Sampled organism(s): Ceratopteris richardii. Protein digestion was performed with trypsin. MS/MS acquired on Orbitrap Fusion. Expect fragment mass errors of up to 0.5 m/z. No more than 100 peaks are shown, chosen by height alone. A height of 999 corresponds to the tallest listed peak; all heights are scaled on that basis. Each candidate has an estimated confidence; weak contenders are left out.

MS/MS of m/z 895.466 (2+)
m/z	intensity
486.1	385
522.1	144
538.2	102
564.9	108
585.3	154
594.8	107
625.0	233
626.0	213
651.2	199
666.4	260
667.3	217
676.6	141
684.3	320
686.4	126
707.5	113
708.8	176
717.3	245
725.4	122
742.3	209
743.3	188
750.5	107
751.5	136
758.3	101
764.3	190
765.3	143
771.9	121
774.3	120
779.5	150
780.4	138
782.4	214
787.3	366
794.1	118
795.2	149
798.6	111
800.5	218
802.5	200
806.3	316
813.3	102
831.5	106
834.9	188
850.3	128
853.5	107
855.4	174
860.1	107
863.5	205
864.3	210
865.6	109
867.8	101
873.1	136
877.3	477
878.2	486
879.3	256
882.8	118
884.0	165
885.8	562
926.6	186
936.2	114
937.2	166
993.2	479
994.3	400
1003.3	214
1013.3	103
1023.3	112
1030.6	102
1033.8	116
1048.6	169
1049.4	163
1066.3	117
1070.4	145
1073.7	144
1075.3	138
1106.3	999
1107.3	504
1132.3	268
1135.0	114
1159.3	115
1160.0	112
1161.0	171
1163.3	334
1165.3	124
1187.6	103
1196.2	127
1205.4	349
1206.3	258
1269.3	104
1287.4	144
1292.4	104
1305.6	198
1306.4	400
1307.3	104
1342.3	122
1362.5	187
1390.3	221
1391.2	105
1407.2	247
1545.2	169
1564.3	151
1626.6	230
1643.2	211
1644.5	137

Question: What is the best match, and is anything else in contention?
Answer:
1) ILEQTVIEM[Oxidation]NEDLVK: 0.99

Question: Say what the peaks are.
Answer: 717.3 y6, 864.3 y7, 993.2 y8, 1106.3 y9, 1205.4 y10, 1306.4 y11, 782.4 y13^2, 684.3 b6, 1626.6 b14-NH3, 1107.3 y9 M+1, 1206.3 y10 M+1, 1307.3 y11 M+1

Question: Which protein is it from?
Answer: Uncharacterized protein (KP509_25G000800, A0A8T2RMC1), residues 134 to 148.

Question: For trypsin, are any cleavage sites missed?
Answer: None present.

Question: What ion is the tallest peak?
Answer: mz=1106.3; ion=y9; description=the last 9 residues (IEMNEDLVK), charge 1+

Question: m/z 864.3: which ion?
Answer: mz=864.3; ion=y7; description=the last 7 residues (MNEDLVK), charge 1+